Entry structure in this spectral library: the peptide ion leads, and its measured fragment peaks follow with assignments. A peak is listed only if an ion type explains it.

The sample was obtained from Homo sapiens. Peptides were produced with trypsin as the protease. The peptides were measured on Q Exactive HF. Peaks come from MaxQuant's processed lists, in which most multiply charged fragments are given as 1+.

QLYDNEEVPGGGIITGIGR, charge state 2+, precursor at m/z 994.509
175.12 1 y1
226.08 1 internal NE-H2O
230.08 1 internal DN
232.14 4 y2
244.09 3 internal NE
279.10 3 internal YD
359.12 2 internal DNE
373.13 3 internal NEE
382.21 2 internal PGGGI
388.19 3 b3-NH3
393.14 4 internal YDN
402.25 2 y4
488.16 2 internal DNEE
495.29 1 internal PGGGII
503.21 2 b4-NH3
503.29 3 y5
522.18 1 internal YDNE
616.38 2 y6
746.30 20 b6-NH3
875.33 3 b7-NH3
979.56 2 y11-H2O
980.54 2 y11-NH3
997.58 100 y11
1096.65 8 y12
1225.68 4 y13
1354.72 1 y14
Match confidence: near certain

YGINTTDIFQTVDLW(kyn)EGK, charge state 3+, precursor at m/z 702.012
173.13 15 internal TV-CO
201.12 42 internal TV
204.13 38 y2
216.10 23 internal NT
261.16 15 internal IF
276.13 28 internal FQ
315.16 28 y3-H2O
333.18 25 y3
506.22 23 y4-NH3
523.25 30 y4
636.34 34 y5
748.32 28 b7-NH3
751.36 100 y6
765.34 36 b7
850.42 46 y7
878.41 14 b8
951.47 56 y8
1062.51 22 y9-NH3
Match confidence: very likely

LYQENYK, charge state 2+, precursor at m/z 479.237
147.11 25 y1
244.09 12 internal EN
249.16 87 a2
258.11 15 internal QE
277.16 13 b2
292.13 12 internal YQ
310.18 29 y2
424.22 30 y3
553.26 23 y4
663.31 36 y5-H2O
664.30 100 y5-NH3
681.32 50 y5
844.38 39 y6
Match confidence: near certain